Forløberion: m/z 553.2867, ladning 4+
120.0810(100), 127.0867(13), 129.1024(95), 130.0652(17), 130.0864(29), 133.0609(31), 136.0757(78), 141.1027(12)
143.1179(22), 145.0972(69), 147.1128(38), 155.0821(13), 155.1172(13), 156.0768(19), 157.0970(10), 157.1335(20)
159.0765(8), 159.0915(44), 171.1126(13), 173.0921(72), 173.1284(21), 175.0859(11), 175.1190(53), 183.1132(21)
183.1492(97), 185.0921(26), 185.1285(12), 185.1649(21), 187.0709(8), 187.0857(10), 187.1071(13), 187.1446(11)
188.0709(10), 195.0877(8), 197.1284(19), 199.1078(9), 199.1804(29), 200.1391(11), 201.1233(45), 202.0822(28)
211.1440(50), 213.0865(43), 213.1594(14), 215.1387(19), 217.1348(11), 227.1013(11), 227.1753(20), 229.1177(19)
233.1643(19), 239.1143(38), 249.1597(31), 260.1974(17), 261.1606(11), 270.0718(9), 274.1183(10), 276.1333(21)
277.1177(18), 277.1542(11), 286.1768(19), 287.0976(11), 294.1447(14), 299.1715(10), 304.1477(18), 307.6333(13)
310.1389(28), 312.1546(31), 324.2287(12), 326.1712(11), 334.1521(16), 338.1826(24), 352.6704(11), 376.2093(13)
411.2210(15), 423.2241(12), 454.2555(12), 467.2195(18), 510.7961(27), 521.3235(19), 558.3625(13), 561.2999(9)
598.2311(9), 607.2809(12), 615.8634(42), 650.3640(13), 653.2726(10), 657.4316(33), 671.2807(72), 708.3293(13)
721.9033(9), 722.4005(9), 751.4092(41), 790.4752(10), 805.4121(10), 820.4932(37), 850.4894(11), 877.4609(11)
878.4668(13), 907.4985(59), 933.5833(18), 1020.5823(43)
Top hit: THVEM[Oxidation]GPPDPILGVTEAFKR
Match confidence: 0.99
Modified residues: oxidation on M5
Formula: C98H156N26O30S
Calculated monoisotopic mass: 2209.1201 Da
Error: -1.1 ppm
Share of listed intensity explained: 30%
Backbone bonds with an ion: 13 of 19
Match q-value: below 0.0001
Source protein: Aspartate aminotransferase, mitochondrial (Got2, P05202)
Protein positions: 34-53
Taxon: Mus musculus
Observed mass: 2209.118 Da
Termini: one end was not made by the enzyme
Order taken from the database: T1-H2, P8-D9, P10-I11, G13-V14, A17-K19
Fragment matches:
ion	m/z
F immonium	120.0810
y1	175.1190
y3-NH3++	217.1348
b2	239.1143
y4++	261.1606
b5++	307.6333
PPD internal	310.1389
PIL internal	324.2287
DPI internal	326.1712
b3	338.1826
y6++	376.2093
PDPI internal	423.2241
y8++	454.2555
b4	467.2195
y9++	510.7961
y4	521.3235
b6-CH4SO	607.2809
y11++	615.8634
y5	650.3640
b6-H2O	653.2726
b6	671.2807
y13++	721.9033
y13++ isotope	722.4005
y6	751.4092
y8	907.4985
y9	1020.5823

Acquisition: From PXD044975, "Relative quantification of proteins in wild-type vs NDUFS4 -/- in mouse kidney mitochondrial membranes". The sample comes from Mus musculus. The sample: material: kidney mitochondrial membranes; genotype: wild type; health: healthy; time: age 4-5 weeks. Peptides were generated by digestion with trypsin. Measured on Q Exactive HF (HCD).